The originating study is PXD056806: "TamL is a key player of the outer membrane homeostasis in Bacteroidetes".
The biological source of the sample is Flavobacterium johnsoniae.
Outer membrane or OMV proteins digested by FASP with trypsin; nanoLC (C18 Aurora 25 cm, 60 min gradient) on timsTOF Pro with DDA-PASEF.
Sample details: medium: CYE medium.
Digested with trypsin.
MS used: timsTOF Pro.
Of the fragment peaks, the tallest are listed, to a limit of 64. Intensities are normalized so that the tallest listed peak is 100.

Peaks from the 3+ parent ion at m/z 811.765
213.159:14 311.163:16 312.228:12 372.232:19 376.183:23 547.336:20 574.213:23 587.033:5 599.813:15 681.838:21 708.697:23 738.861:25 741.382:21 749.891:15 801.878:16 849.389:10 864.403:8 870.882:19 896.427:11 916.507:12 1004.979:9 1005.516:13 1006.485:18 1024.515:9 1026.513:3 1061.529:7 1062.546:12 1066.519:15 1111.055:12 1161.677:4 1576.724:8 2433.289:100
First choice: LVVLYAGNKDAQHSYIEAAKDK
Match probability: 60%
Precursor neutral mass: 2432.273 Da
Peak identities:
b2: 213.159
b3: 312.228
y18++: 1004.979
y9: 1024.515
y19++: 1061.529
y20++: 1111.055